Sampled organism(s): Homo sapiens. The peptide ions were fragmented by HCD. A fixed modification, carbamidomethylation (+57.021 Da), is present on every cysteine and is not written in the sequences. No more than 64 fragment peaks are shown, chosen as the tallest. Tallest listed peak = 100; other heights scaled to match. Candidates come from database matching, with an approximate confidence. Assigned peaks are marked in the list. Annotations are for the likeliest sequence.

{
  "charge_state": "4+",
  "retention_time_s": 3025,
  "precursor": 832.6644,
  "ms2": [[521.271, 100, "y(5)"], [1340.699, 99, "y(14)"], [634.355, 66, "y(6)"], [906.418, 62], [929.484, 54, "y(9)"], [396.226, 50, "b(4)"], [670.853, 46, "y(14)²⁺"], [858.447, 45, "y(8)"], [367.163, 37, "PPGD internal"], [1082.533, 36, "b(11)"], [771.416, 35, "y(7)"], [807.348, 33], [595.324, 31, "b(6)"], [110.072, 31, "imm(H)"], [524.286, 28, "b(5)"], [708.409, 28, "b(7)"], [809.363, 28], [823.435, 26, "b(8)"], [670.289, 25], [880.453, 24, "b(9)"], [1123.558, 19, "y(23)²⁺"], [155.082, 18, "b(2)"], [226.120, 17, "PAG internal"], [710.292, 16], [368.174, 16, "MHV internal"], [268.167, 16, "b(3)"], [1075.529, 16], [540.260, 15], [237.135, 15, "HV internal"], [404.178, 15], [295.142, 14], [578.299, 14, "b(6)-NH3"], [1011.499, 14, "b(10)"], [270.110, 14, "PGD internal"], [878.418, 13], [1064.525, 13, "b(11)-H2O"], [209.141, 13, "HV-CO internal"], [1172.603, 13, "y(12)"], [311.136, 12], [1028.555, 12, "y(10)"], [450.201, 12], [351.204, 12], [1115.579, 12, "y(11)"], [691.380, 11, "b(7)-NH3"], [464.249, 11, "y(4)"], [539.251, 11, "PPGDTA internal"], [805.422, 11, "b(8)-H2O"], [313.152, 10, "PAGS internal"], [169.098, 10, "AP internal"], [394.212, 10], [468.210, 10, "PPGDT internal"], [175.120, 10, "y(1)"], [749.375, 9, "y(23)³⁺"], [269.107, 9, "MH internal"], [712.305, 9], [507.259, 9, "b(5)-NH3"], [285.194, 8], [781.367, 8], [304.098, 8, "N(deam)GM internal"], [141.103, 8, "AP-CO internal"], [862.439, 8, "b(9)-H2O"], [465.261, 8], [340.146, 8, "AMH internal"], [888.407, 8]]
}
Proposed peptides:
1. PGLQQALN(deam)GMAPPGDTAMHVPAGSVASHLGTTSR (confidence 99%)
PTMs: deamidation on N8 | Elemental formula: C140H227N43O47S2 | Calculated monoisotopic mass: 3326.6136 Da | Error: +4.5 ppm | Backbone bonds with an ion: 21 of 33 | Protein match: Tumor necrosis factor ligand superfamily member 8 (TNFSF8, P32971) | Protein positions: 3-36 | Protein's organism: Homo sapiens